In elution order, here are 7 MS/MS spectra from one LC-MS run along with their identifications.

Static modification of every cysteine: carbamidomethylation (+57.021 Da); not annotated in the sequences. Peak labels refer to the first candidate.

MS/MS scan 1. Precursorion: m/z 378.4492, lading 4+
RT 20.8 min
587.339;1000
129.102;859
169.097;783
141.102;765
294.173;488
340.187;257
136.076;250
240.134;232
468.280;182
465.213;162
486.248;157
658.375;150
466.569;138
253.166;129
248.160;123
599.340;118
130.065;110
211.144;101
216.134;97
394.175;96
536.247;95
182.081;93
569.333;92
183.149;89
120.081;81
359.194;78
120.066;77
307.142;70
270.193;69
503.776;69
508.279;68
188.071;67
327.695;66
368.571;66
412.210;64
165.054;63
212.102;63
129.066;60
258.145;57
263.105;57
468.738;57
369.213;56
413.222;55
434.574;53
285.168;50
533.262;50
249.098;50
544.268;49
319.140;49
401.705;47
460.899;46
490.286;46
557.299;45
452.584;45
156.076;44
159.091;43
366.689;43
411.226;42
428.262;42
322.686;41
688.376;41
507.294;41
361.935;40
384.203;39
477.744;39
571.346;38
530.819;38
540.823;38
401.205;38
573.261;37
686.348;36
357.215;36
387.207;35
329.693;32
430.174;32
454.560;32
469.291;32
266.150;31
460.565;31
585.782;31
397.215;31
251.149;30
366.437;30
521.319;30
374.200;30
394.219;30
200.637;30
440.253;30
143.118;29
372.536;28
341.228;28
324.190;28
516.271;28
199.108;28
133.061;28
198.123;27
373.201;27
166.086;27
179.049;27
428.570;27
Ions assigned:
182.081 y(1)
319.140 y(2)
688.376 y(5)
413.222 y(6)++
477.744 y(7)++
585.782 y(9)++
466.569 y(11)+++
270.193 b(2)
341.228 b(3)
428.262 b(4)
557.299 b(5)
686.348 b(6)
412.210 b(7)++
430.174 y(3)-NH3
468.738 y(7)-H2O++
533.262 y(8)-H2O++
253.166 b(2)-NH3
136.076 imm Y
Proposed peptide: LRASEEHLKQHY - 0.90
Modified residues: none
Monoisotopic mass: 1509.7688 Da
Residues the ladder does not order: L8-Q10

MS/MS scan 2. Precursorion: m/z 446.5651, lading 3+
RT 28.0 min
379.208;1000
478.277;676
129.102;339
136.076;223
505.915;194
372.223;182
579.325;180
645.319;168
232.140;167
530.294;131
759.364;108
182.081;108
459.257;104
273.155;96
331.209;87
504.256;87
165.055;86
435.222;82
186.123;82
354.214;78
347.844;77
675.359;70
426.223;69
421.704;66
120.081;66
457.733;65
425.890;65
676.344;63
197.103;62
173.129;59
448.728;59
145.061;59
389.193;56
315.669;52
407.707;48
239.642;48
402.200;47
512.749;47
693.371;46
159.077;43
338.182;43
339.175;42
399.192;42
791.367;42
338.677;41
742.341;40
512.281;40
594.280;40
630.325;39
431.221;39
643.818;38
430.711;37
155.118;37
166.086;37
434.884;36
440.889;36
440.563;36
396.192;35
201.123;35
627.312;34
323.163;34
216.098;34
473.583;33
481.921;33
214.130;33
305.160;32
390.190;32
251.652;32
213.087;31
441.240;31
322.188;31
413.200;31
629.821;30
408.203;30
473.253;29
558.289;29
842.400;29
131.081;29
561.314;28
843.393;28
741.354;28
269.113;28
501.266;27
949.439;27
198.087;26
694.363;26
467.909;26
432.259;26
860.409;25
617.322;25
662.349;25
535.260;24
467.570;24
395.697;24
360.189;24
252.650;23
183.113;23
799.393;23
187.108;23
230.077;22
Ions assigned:
166.086 y(1)
322.188 y(2)
379.208 y(3)
478.277 y(4)
239.642 y(4)++
579.325 y(5)
693.371 y(6)
145.061 b(2)
273.155 b(3)
372.223 b(4)
459.257 b(5)
530.294 b(6)
645.319 b(7)
323.163 b(7)++
759.364 b(8)
860.409 b(9)
430.711 b(9)++
305.160 y(2)-NH3
561.314 y(5)-H2O
675.359 y(6)-H2O
676.344 y(6)-NH3
338.182 y(6)-H2O++
338.677 y(6)-NH3++
791.367 y(7)-NH3
395.697 y(7)-H2O++
396.192 y(7)-NH3++
949.439 y(9)-NH3
354.214 b(4)-H2O
512.281 b(6)-H2O
627.312 b(7)-H2O
741.354 b(8)-H2O
742.341 b(8)-NH3
842.400 b(9)-H2O
421.704 b(9)-H2O++
617.322 a(7)
440.563 p-H2O+++
440.889 p-NH3+++
131.081 int. SA-CO
159.077 int. SA
173.129 int. TV-CO
183.113 int. TV-H2O
186.123 int. GK
187.108 int. VS
198.087 int. NT-H2O
201.123 int. TV
214.130 int. GR
216.098 int. NT
230.077 int. DN
120.081 imm F
Proposed peptide: SGKVSADNTVGRF - 0.99
Modified residues: none
Monoisotopic mass: 1336.6735 Da
Residues the ladder does not order: S1-G2

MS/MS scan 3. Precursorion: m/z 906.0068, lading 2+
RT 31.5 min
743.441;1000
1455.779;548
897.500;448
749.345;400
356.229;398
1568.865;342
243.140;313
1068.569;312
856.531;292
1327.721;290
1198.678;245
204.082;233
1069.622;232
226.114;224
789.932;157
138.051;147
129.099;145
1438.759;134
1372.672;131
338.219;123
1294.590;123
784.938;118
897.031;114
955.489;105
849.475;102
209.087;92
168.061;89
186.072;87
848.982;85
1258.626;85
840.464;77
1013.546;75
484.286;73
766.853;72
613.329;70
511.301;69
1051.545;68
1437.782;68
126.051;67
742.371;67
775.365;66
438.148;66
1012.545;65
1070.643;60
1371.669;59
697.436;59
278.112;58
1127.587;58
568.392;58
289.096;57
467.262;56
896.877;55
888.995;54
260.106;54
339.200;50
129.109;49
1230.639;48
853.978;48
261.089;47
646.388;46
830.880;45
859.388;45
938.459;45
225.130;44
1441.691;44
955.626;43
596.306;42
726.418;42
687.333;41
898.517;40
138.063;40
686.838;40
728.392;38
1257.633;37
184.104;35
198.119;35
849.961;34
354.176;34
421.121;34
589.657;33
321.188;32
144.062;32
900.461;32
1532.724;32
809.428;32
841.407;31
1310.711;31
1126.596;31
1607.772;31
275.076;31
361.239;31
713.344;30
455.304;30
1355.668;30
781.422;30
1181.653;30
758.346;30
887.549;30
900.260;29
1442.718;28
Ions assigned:
646.388 y(5)
743.441 y(6)
856.531 y(7)
1198.678 y(10)
1327.721 y(11)
1455.779 y(12)
728.392 y(12)++
1568.865 y(13)
784.938 y(13)++
848.982 y(14)++
356.229 b(3)
484.286 b(4)
613.329 b(5)
742.371 b(6)
955.489 b(8)
1068.569 b(9)
789.932 b(13)++
840.464 b(14)++
726.418 y(6)-NH3
1181.653 y(10)-NH3
1437.782 y(12)-H2O
1438.759 y(12)-NH3
338.219 b(3)-H2O
339.200 b(3)-NH3
467.262 b(4)-NH3
596.306 b(5)-NH3
938.459 b(8)-NH3
1051.545 b(9)-NH3
781.422 b(13)-NH3++
897.500 p-NH3++
511.301 int. PREK
Proposed peptide: NKIQEENVIPREKTL - 0.99
Modified residues: none
Monoisotopic mass: 1809.9949 Da
Residues the ladder does not order: N7-V8, R11-K13

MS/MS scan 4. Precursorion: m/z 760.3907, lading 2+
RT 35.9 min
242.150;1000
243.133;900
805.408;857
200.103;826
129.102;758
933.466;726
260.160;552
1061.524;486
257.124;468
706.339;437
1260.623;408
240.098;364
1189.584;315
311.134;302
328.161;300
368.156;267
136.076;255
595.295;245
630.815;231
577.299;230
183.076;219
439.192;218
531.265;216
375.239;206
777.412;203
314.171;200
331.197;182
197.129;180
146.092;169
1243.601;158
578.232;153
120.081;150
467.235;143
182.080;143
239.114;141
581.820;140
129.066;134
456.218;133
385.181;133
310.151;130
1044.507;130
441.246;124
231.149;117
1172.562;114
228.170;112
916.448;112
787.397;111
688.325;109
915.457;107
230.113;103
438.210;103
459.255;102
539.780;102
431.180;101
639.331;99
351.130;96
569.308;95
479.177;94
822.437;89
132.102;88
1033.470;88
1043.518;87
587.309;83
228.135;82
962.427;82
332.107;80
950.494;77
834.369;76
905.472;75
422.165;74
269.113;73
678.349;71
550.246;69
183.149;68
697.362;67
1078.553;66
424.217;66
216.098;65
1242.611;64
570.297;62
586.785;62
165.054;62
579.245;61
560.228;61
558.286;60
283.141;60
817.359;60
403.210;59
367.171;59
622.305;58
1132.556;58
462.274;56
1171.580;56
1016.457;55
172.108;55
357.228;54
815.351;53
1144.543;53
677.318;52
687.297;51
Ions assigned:
132.102 y(1)
260.160 y(2)
331.197 y(3)
459.255 y(4)
587.309 y(5)
228.170 b(2)
375.239 b(3)
462.274 b(4)
577.299 b(5)
706.339 b(6)
805.408 b(7)
403.210 b(7)++
933.466 b(8)
467.235 b(8)++
1061.524 b(9)
531.265 b(9)++
1189.584 b(10)
595.295 b(10)++
1260.623 b(11)
630.815 b(11)++
242.150 y(2)-H2O
243.133 y(2)-NH3
314.171 y(3)-NH3
441.246 y(4)-H2O
357.228 b(3)-H2O
688.325 b(6)-H2O
787.397 b(7)-H2O
915.457 b(8)-H2O
916.448 b(8)-NH3
1043.518 b(9)-H2O
1044.507 b(9)-NH3
1171.580 b(10)-H2O
1172.562 b(10)-NH3
586.785 b(10)-NH3++
1242.611 b(11)-H2O
1243.601 b(11)-NH3
622.305 b(11)-NH3++
678.349 a(6)
777.412 a(7)
905.472 a(8)
172.108 int. QA-CO
200.103 int. QA
228.135 int. VQ
257.124 int. QQ
328.161 int. QQA
332.107 int. SDE
385.181 int. QQQ
431.180 int. SDEV
456.218 int. QQQA
479.177 int. FSDE
120.081 imm F
Proposed peptide: KVFSDEVQQQAQL - 0.99
Modified residues: none
Monoisotopic mass: 1518.7678 Da
Residues the ladder does not order: K1-V2

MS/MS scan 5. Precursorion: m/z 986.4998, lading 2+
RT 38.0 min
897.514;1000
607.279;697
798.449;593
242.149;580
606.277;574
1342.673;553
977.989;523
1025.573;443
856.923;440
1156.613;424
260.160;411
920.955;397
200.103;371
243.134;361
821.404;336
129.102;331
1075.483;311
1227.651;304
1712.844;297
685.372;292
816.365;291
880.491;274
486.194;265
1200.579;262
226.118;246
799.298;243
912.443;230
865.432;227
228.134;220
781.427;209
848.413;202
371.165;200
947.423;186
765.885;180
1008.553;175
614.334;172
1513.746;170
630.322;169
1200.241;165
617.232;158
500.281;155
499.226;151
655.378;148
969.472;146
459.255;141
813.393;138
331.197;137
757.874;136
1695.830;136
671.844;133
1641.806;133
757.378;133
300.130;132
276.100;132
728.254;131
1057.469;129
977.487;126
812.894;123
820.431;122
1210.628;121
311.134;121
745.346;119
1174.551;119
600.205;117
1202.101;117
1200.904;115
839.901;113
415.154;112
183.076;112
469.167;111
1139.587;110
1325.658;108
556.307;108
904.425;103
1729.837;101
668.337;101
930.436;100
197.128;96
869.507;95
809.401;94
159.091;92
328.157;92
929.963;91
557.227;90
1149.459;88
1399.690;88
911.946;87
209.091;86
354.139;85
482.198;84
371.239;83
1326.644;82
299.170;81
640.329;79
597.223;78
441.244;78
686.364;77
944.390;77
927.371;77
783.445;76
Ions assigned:
260.160 y(2)
331.197 y(3)
459.255 y(4)
630.322 y(6)
745.346 y(7)
947.423 y(9)
1075.483 y(10)
1174.551 y(11)
1729.837 y(16)
865.432 y(16)++
371.239 b(3)
500.281 b(4)
614.334 b(5)
685.372 b(6)
798.449 b(7)
897.514 b(8)
1025.573 b(9)
1156.613 b(10)
1227.651 b(11)
1342.673 b(12)
671.844 b(12)++
1399.690 b(13)
1513.746 b(14)
757.378 b(14)++
1641.806 b(15)
821.404 b(15)++
1712.844 b(16)
856.923 b(16)++
920.955 b(17)++
242.149 y(2)-H2O
243.134 y(2)-NH3
441.244 y(4)-H2O
1057.469 y(10)-H2O
226.118 b(2)-NH3
668.337 b(6)-NH3
781.427 b(7)-NH3
880.491 b(8)-NH3
1008.553 b(9)-NH3
1139.587 b(10)-NH3
1210.628 b(11)-NH3
1325.658 b(12)-NH3
812.894 b(15)-NH3++
1695.830 b(16)-NH3
848.413 b(16)-NH3++
911.946 b(17)-H2O++
912.443 b(17)-NH3++
977.487 p-H2O++
977.989 p-NH3++
200.103 int. QA
228.134 int. VQ
299.170 int. NAL
300.130 int. GNQ
371.165 int. GNQA
415.154 int. DGNQ
757.874 b(14)++ M+1
813.393 b(15)-NH3++ M+1
Proposed peptide: NKKENALVQMADGNQAQL - 0.99
Modified residues: none
Monoisotopic mass: 1970.9844 Da
Residues the ladder does not order: N1-K2

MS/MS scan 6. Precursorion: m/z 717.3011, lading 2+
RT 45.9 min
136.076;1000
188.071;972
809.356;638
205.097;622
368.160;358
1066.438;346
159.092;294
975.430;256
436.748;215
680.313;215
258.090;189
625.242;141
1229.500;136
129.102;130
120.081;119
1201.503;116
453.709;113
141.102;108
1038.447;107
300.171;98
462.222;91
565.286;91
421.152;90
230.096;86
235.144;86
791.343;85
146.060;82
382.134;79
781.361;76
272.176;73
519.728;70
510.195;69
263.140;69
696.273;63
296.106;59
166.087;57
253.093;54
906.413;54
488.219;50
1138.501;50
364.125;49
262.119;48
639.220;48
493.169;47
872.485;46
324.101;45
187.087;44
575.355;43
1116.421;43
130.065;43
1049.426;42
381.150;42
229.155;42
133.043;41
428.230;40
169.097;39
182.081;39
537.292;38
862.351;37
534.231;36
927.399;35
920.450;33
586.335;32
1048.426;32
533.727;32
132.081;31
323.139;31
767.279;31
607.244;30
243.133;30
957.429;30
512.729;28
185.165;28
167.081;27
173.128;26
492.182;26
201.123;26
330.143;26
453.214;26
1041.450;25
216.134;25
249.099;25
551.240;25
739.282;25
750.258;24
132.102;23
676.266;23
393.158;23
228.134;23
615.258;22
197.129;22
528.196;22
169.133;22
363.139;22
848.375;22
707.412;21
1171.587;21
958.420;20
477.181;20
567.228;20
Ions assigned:
205.097 y(1)
368.160 y(2)
528.196 y(3)
625.242 y(4)
300.171 b(2)
428.230 b(3)
565.286 b(4)
680.313 b(5)
809.356 b(6)
906.413 b(7)
453.709 b(7)++
1066.438 b(8)
533.727 b(8)++
1229.500 b(9)
615.258 b(9)++
187.087 y(1)-H2O
1116.421 y(8)-H2O
791.343 b(6)-H2O
1048.426 b(8)-H2O
1049.426 b(8)-NH3
272.176 a(2)
537.292 a(4)
781.361 a(6)
1038.447 a(8)
1201.503 a(9)
230.096 int. PC-CO
253.093 int. HD
258.090 int. PC
296.106 int. CY-CO
324.101 int. CY
364.125 int. HDE-H2O
381.150 int. QHD
382.134 int. HDE
421.152 int. PCY
510.195 int. QHDE
567.228 int. WQHD
133.043 imm C(cam)
136.076 imm Y
159.092 imm W
534.231 b(8)++ M+1
Proposed peptide: LWQHDEPCYW - 0.99
Modified residues: only the fixed ones
Monoisotopic mass: 1432.5870 Da
Residues the ladder does not order: L1-W2

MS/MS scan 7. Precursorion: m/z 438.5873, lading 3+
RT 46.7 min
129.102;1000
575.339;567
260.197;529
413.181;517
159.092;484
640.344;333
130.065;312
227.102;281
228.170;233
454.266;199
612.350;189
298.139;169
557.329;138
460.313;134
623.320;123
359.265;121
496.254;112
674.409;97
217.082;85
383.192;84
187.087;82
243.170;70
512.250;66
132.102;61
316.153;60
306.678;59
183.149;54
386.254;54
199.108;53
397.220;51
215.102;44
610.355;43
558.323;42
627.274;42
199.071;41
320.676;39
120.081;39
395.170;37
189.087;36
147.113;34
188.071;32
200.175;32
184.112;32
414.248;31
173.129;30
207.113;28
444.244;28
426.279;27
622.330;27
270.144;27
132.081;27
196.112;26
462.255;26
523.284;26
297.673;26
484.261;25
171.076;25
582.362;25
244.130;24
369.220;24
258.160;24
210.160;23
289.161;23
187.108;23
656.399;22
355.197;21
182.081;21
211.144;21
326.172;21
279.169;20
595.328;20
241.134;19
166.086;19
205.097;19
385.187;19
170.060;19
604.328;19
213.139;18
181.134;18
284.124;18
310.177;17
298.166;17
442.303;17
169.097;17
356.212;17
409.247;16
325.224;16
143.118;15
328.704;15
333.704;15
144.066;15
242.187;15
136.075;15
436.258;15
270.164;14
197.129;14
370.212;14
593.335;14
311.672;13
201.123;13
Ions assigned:
132.102 y(1)
260.197 y(2)
359.265 y(3)
460.313 y(4)
575.339 y(5)
674.409 y(6)
228.170 b(2)
325.224 b(3)
454.266 b(4)
640.344 b(5)
320.676 b(5)++
370.212 b(6)++
242.187 y(2)-H2O
243.170 y(2)-NH3
442.303 y(4)-H2O
557.329 y(5)-H2O
279.169 y(5)-H2O++
656.399 y(6)-H2O
328.704 y(6)-H2O++
210.160 b(2)-H2O
211.144 b(2)-NH3
436.258 b(4)-H2O
622.330 b(5)-H2O
623.320 b(5)-NH3
311.672 b(5)-H2O++
200.175 a(2)
612.350 a(5)
173.129 int. TV-CO
187.108 int. VD-CO
189.087 int. DT-CO
197.129 int. VP
199.071 int. DT-H2O
199.108 int. PE-CO
201.123 int. TV
215.102 int. VD
217.082 int. DT
227.102 int. PE
298.139 int. VDT-H2O
316.153 int. VDT
326.172 int. VPE
395.170 int. PEW-H2O
413.181 int. PEW
444.244 int. DTVK
512.250 int. VPEW
627.274 int. PEWVD
159.092 imm W
Proposed peptide: KVPEWVDTVKL - 0.99
Modified residues: none
Monoisotopic mass: 1312.7391 Da
Residues the ladder does not order: K1-V2

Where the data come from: Organism: Homo sapiens. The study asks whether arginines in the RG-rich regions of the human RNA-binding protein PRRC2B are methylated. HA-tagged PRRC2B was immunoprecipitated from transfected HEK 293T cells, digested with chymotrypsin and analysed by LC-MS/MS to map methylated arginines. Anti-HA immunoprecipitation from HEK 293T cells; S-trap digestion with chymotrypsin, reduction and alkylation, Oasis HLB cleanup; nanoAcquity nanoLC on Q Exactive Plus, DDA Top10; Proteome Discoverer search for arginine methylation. The sample: strain: HEK 293T; extract: chymotrypsin digest. Proteolysis was carried out with chymotrypsin. Method used for fragmentation: HCD.